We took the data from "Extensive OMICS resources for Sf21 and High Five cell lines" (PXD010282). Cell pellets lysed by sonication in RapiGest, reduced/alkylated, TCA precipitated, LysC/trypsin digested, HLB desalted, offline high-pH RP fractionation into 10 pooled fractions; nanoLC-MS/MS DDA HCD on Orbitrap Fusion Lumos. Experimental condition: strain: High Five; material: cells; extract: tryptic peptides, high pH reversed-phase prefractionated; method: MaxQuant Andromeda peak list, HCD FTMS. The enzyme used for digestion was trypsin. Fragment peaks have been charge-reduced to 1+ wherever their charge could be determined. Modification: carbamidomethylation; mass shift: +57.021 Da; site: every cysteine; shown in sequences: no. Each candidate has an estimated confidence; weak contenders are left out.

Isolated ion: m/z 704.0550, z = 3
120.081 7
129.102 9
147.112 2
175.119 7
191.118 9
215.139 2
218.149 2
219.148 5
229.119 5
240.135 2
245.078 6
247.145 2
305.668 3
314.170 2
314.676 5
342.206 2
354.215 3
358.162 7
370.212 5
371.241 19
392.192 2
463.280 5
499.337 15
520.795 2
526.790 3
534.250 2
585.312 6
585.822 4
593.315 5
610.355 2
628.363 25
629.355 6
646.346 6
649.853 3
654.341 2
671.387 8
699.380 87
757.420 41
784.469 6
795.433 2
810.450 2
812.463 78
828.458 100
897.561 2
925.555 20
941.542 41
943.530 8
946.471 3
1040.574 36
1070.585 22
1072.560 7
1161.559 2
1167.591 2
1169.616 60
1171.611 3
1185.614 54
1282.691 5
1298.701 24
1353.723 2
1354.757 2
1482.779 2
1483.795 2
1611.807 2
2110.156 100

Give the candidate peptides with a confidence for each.
RELTQALLDELAEEKPVR (prob. 0.99)

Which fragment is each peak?
828.46  y7
2110.16  p
699.38  b6
812.46  b7
1169.62  b10
1185.61  y10
941.54  y8
757.42  y6
1040.57  b9
1298.70  y11
1070.59  y9
925.56  b8
371.24  y3
499.34  y4
191.12  b3-H2O^2
671.39  a6
175.12  y1
358.16  internal LDE
784.47  a7
245.08  internal DE
585.31  b10^2
463.28  b8^2
229.12  internal LD
314.68  b5^2
593.32  y10^2
370.21  y6-H2O^2
1282.69  b11
305.67  b5-H2O^2
354.22  y3-NH3
526.79  y9-H2O^2
649.85  y11^2
1483.80  b13 13C
520.80  b9^2
1353.72  b12
795.43  b7-NH3
1611.81  b14
1167.59  y10-H2O
314.17  internal ELA
1482.78  b13
810.45  y7-H2O
215.14  internal LT

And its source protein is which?
Protein krasavietz (LOC113501687, A0A7E5WDD5, Trichoplusia ni), residues 256 to 273.

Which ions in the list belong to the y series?
y1, y3, y4, y6, y7, y8, y9, y10 and y11.

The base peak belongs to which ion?
Ion y7 is the peak at m/z 828.458: the last 7 residues (AEEKPVR), charge 1+.

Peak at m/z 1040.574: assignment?
The ion b9 accounts for m/z 1040.574: the first 9 residues (RELTQALLD), charge 1+.